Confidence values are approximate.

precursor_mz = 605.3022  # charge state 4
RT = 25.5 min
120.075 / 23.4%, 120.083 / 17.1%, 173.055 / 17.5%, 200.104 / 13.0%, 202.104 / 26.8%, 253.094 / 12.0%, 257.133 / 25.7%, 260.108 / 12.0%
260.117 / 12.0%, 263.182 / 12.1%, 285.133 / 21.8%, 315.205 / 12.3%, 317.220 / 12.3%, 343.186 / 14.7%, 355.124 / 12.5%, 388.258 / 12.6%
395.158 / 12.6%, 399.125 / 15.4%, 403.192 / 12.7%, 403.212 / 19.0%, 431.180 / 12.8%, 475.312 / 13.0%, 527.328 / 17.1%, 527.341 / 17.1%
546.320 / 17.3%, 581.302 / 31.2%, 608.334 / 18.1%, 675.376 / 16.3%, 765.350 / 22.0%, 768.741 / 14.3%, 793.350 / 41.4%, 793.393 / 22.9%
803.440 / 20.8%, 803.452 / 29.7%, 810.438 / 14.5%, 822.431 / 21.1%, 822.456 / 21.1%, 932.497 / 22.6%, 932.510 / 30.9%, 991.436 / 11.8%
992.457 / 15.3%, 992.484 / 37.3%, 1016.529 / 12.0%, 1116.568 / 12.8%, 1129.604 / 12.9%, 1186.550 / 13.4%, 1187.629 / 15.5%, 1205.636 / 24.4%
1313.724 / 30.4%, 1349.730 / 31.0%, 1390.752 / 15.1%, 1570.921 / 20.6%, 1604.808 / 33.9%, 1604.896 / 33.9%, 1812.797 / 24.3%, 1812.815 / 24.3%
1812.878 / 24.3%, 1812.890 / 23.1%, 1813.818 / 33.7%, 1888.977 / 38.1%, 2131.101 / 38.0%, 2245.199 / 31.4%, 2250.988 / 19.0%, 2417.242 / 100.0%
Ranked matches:
1) DGDEIFHVDMAKKETVWRLE | probable, 90%
Chemical formula: C107H164N28O34S | Calculated monoisotopic mass: 2417.1685 Da | Precursor error: +4.6 ppm | Bonds covered: 7 of 19 | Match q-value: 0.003 | Measured neutral mass: 2417.180 Da | Residues whose order the peaks leave open: D1-G2, E4-I5, H7-D9, M10-K13, T15-E20
Assigned peaks:
* 803.440 = y6
* 932.497 = y7
* 1390.752 = y11
* 581.302 = y14+++
* 1888.977 = y15
* 2131.101 = y17
* 173.055 = b2
* 343.186 = y5-NH3++
* 992.457 = b17-H2O++
* 120.083 = immonium F

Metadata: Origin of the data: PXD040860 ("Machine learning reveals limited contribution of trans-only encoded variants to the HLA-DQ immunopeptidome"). Sample origin: Homo sapiens. Recorded for this sample: run type: fraction series; strain: IHW09023; material: HLA-homozygous B lymphoblastoid cells; medium: RPMI with 15% fetal bovine serum and sodium pyruvate; extract: HLA-DQ-bound peptides (SPVL3 antibody affinity eluate); fraction: RP-HPLC fraction 23. The peptides were measured without protease digestion. Measured on TripleTOF 5600.